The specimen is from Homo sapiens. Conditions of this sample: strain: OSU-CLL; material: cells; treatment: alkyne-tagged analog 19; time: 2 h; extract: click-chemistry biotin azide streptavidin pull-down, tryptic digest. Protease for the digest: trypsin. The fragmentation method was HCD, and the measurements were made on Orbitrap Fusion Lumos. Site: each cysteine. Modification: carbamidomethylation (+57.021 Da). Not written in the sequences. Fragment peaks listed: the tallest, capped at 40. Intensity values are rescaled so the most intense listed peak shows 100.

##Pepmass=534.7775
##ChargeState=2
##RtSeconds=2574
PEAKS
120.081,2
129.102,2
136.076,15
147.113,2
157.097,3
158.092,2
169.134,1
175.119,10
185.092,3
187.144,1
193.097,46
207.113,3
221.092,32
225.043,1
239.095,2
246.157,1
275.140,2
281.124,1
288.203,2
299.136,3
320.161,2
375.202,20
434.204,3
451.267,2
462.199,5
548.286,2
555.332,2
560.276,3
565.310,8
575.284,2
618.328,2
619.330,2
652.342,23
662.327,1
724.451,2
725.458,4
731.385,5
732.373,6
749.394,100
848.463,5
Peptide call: GYVPSNYIR, very strong
Modified residues: none; Calculated monoisotopic mass: 1067.5400 Da; Intensity explained: 89%; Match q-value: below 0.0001; Organism: Homo sapiens; Observed mass: 1067.540 Da; Residues the ladder does not order: G1-Y2
Ions assigned: 749.39 y(6); 193.10 a(2); 221.09 b(2); 652.34 y(5); 375.20 y(6)++; 136.08 immonium Y; 175.12 y(1); 565.31 y(4); 732.37 y(6)-NH3; 848.46 y(7); 731.39 y(6)-H2O; 462.20 int. PSNY; 185.09 int. PS; 299.14 int. PSN; 157.10 int. PS-CO; 451.27 y(3); 575.28 int. PSNYI; 320.16 b(3); 548.29 y(4)-NH3; 288.20 y(2); 158.09 y(1)-NH3; 281.12 int. PSN-H2O